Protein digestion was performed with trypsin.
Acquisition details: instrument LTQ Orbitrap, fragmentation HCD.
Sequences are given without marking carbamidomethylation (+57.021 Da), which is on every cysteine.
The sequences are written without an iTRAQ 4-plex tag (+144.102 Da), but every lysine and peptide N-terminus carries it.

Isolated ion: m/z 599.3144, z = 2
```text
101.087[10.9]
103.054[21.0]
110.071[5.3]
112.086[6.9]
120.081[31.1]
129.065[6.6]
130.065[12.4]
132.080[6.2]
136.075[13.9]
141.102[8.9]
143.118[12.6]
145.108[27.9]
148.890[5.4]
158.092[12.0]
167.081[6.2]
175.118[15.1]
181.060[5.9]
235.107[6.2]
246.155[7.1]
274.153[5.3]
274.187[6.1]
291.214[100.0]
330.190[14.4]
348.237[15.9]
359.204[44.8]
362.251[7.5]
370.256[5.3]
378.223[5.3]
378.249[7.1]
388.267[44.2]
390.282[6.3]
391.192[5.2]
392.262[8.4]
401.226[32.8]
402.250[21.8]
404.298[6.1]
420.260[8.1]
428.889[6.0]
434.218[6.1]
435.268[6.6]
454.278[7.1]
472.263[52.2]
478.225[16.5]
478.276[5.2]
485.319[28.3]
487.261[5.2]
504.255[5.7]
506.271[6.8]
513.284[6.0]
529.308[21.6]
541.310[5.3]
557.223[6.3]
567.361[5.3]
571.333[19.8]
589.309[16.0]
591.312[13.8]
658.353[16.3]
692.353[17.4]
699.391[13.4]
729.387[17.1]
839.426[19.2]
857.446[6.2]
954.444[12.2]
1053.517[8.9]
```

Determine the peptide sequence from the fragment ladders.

Neutral mass 1196.614 Da (precursor m/z 599.3144, 2+).

y series, reading in from the C-terminus, initial value water plus a proton (19.018):
y1 175.118: +156.100 = R
y3 391.192: +216.074 = maybe D + T, or E + S; order not shown
y4 478.225: +87.033 = S
y5 591.312: +113.087 = L/I
y6 692.353: +101.041 = T
y7 839.426: +147.073 = F
y8 954.444: +115.018 = D
Step from the last y ion to MH+: 243.18 = V with the terminal +144.10

b series, N-terminal end first, starting from the mass of a proton (1.007):
b2 359.204: +358.197 = maybe D + V, after taking off the terminal +144.10; order not shown
b3 506.271: +147.067 = F

Sequence with mass gaps: VDFTLS<gap 216.074>R. Any L could be I.

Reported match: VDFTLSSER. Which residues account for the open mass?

SE weighs 216.075, for the gap of 216.074.
Whole peptide: calculated 1196.616 Da, measured 1196.614.

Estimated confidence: very high, 99%
Peaks accounted for:
* 112.086 = Imm-R-17
* 120.081 = Imm-F
* 145.108 = intact tag
* 158.092 = y1-17
* 175.118 = y1
* 359.204 = b2
* 391.192 = y3
* 478.225 = y4
* 478.276 = a3
* 506.271 = b3
* 589.309 = b4-18
* 591.312 = y5
* 692.353 = y6
* 839.426 = y7
* 954.444 = y8